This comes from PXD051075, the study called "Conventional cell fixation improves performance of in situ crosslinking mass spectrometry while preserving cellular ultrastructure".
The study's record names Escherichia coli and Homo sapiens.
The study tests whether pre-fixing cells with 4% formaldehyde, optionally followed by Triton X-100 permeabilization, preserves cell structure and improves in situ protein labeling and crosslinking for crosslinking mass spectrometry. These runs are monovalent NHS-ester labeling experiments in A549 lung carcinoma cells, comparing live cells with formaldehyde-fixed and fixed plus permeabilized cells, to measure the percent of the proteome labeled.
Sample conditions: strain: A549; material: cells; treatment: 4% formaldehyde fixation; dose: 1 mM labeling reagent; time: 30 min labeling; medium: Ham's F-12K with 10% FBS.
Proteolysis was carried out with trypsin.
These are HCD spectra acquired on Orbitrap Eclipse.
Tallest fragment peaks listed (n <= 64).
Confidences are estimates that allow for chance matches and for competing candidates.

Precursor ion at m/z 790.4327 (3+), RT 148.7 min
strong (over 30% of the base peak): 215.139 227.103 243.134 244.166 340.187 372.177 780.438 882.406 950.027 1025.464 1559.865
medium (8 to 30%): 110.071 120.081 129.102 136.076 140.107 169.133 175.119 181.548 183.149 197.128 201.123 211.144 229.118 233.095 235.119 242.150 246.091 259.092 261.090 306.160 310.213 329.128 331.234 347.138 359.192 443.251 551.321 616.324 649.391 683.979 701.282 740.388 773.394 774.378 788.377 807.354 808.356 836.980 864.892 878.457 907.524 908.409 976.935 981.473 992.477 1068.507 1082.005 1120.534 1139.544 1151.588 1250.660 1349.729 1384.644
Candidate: IEEVPELPLVVEDKVEGYK(prop)K (0.90)
Modifications: propionylation on K19
Theoretical neutral mass: 2368.2777 Da
Error: -0.6 ppm
Explained intensity: 42%
Cleavages seen: 11 of 19
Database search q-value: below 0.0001
Organism: Homo sapiens
Precursor neutral mass: 2368.276 Da
Residues whose order the peaks leave open: I1-E2, P5-E6, P8-L9, E12-D13, K14-E16, G17-Y18, K19-K20
Peak assignments: 129.102 is y1-H2O, 136.076 is imm(Y), 215.139 is a2, 243.134 is b2, 310.213 is internal PLV, 331.234 is y2, 340.187 is internal PEL, 372.177 is b3, 551.321 is y4, 649.391 is internal PELPLV, 780.438 is y13 2+, 836.980 is y14 2+, 907.524 is y7, 950.027 is y16 2+, 1151.588 is y9, 1250.660 is y10, 1349.729 is y11, 1559.865 is y13